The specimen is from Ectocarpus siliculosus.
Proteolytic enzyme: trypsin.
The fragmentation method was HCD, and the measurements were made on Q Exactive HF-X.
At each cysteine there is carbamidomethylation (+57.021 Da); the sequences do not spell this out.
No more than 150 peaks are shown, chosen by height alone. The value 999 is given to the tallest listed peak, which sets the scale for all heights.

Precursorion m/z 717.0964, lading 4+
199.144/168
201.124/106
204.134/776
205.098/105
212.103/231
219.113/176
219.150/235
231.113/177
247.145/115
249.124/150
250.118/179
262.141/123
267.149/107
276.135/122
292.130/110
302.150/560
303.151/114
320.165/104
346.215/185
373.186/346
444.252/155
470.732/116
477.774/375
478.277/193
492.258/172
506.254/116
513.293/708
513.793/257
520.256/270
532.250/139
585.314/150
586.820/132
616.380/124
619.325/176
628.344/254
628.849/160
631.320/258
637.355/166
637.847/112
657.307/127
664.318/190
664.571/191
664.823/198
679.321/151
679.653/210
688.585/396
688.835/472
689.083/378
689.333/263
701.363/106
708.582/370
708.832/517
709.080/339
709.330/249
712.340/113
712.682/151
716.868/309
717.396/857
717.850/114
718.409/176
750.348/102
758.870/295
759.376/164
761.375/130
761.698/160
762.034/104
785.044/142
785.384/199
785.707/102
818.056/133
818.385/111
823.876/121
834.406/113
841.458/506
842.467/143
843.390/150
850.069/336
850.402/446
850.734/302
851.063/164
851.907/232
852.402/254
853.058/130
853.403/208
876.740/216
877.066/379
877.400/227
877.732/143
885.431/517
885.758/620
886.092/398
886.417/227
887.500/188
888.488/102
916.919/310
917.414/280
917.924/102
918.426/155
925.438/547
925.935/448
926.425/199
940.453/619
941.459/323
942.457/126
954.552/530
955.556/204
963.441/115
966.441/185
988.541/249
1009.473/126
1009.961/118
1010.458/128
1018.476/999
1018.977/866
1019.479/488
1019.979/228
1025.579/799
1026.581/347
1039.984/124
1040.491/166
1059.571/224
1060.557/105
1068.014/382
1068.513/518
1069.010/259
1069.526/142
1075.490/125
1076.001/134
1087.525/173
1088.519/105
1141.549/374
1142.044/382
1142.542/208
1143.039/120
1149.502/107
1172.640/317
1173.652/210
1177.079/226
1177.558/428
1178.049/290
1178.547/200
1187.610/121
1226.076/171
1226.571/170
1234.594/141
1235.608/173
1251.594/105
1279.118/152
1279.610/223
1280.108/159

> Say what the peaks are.
204.134 y2
887.500 y8
444.252 y8^2
701.363 y13^2
758.870 y14^2
506.254 y14^3
851.907 y16^2
925.438 y17^2
1018.476 y18^2
679.321 y18^3
1068.014 y19^2
712.340 y19^3
1141.549 y20^2
761.375 y20^3
1177.079 y21^2
785.044 y21^3
1279.118 y23^2
885.431 y24^3
688.585 y25^4
212.103 b2
1234.594 b11
750.348 y14-NH3^2
843.390 y16-NH3^2
916.919 y17-NH3^2
1009.473 y18-H2O^2
1009.961 y18-NH3^2
292.130 b3-NH3
276.135 internal GFA
302.150 internal PGF
373.186 internal PGFA
520.256 internal PGFAF
619.325 internal PGFAFV
303.151 internal PGF M+1
679.653 y18^3 M+1
688.835 y25^4 M+1
689.083 y25^4 M+2
689.333 y25^4 M+3
759.376 y14^2 M+1
785.384 y21^3 M+1
852.402 y16^2 M+1
885.758 y24^3 M+1
886.092 y24^3 M+2
917.414 y17-NH3^2 M+1
917.924 y17-NH3^2 M+2
918.426 y17-NH3^2 M+3
925.935 y17^2 M+1
1010.458 y18-NH3^2 M+1
1018.977 y18^2 M+1
1019.479 y18^2 M+2
1019.979 y18^2 M+3
1068.513 y19^2 M+1
1069.010 y19^2 M+2
1142.044 y20^2 M+1
1142.542 y20^2 M+2
1143.039 y20^2 M+3
1235.608 b11 M+1
1279.610 y23^2 M+1
1280.108 y23^2 M+2

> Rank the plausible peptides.
NPPGFAFVWFADDRDAGDAVREIDGK
ID confidence: 99%